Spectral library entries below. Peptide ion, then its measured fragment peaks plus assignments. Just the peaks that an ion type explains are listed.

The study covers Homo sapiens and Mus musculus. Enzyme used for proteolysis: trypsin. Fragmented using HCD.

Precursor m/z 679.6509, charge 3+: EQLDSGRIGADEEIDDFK
peak_mz = 120.081 | intensity = 43 | id = immonium F
peak_mz = 129.102 | intensity = 81 | id = y1-H2O
peak_mz = 130.086 | intensity = 37 | id = y1-NH3
peak_mz = 147.112 | intensity = 78 | id = y1
peak_mz = 240.097 | intensity = 66 | id = b2-H2O
peak_mz = 241.080 | intensity = 8 | id = b2-NH3
peak_mz = 242.151 | intensity = 10 | id = int. IGA
peak_mz = 258.108 | intensity = 33 | id = b2
peak_mz = 294.181 | intensity = 52 | id = y2
peak_mz = 385.171 | intensity = 14 | id = b7-NH3^2+
peak_mz = 409.206 | intensity = 11 | id = y3
peak_mz = 524.230 | intensity = 12 | id = y4
peak_mz = 563.263 | intensity = 10 | id = b11-NH3^2+
peak_mz = 637.307 | intensity = 15 | id = y5
peak_mz = 732.857 | intensity = 23 | id = y13^2+
peak_mz = 748.355 | intensity = 12 | id = y6-H2O
peak_mz = 766.365 | intensity = 14 | id = y6
peak_mz = 767.362 | intensity = 19 | id = y14-H2O^2+
peak_mz = 776.368 | intensity = 91 | id = y14^2+
peak_mz = 824.878 | intensity = 21 | id = y15-H2O^2+
peak_mz = 833.882 | intensity = 100 | id = y15^2+
peak_mz = 881.441 | intensity = 13 | id = b8-H2O
peak_mz = 890.424 | intensity = 80 | id = y16^2+
peak_mz = 1010.503 | intensity = 12 | id = b10-NH3
How sure: confident, 99%